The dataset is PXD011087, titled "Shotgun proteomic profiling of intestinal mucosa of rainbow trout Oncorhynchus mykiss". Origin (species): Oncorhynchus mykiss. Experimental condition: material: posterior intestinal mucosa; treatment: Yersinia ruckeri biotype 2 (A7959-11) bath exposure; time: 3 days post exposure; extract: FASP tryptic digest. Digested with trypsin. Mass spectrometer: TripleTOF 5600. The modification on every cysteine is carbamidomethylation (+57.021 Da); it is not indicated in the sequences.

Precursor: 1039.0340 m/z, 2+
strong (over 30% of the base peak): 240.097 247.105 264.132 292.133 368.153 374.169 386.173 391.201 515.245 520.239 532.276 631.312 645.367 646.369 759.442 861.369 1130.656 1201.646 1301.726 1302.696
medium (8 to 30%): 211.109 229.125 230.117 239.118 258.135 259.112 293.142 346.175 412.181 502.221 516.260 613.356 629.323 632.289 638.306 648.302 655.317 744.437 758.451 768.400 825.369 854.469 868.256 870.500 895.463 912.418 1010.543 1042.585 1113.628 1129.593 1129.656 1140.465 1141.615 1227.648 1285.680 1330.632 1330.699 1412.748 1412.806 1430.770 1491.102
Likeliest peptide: QYVEQQTASGVQLIQQEK
Confidence: confident
Next best: none in contention
Molecular formula: C89H145N25O32 | Calculated monoisotopic mass: 2076.0487 Da | Backbone bonds with an ion: 9 of 17 | Species: Oncorhynchus mykiss | Measured neutral mass: 2076.053 Da | Order taken from the database: Q1-Y2, T7-S9, G10-Q12, Q15-K18
Fragment ions: 532.276 = y4, 645.367 = y5, 758.451 = y6, 1042.585 = y9, 1301.726 = y12, 292.133 = b2, 391.201 = b3, 520.239 = b4, 648.302 = b5, 515.245 = y4-NH3, 1412.748 = y13-NH3, 374.169 = b3-NH3, 502.221 = b4-H2O, 264.132 = a2, 386.173 = int EQQ